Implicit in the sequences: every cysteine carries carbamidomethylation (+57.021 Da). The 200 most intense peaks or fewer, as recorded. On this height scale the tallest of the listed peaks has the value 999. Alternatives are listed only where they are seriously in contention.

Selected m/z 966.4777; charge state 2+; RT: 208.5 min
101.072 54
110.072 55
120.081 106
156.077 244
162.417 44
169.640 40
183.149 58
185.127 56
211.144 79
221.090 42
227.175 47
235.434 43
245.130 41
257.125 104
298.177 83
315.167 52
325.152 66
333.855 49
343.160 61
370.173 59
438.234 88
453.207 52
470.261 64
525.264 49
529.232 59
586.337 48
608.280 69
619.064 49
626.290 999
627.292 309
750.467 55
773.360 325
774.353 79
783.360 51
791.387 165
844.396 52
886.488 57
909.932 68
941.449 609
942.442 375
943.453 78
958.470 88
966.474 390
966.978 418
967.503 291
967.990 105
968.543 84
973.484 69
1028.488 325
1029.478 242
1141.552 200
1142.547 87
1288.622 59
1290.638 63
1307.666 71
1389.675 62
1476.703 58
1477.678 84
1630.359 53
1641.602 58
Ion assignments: y1+ at 156.077; y2+ at 257.125; y5+ at 529.232; y6+ at 626.290; y7+ at 773.360; y8+ at 844.396; y9+ at 941.449; y10+ at 1028.488; y11+ at 1141.552; y12+ at 1288.622; y13+ at 1389.675; y14+ at 1476.703; y18++ at 909.932; b2+ at 211.144; b3+ at 298.177; b8+ at 791.387; y6-H2O+ at 608.280; b5-H2O+ at 438.234; b6-H2O+ at 525.264; b10-H2O+ at 973.484; a2+ at 183.149; precursor++ at 966.474; FP internal at 245.130; PSSA internal at 343.160; PGSQ internal at 370.173; Imm-Q at 101.072; Imm-H at 110.072; Imm-F at 120.081; y6+ M+1 at 627.292; precursor++ M+1 at 966.978; y11+ M+1 at 1142.547
Call: LPSSASTFLSPAFPGSQTH
ID confidence: confident, 99%
Next best: n/a
Precursor mass error: -0.9 ppm
Intensity explained: 68%
Cleavages seen: 15 of 18
Protein's organism: Homo sapiens

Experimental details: Organism of origin: Homo sapiens. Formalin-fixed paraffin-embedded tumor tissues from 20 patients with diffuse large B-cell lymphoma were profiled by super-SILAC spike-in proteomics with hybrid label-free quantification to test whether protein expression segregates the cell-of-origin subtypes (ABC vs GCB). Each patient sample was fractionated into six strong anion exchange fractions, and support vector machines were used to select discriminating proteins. Sample conditions: material: formalin-fixed paraffin-embedded tumor tissue; clinical group: diffuse large B-cell lymphoma; mixed: patient tumor and super-SILAC cell line standard; extract: tryptic peptides, strong anion exchange fractionation. Precursor fragmentation: HCD.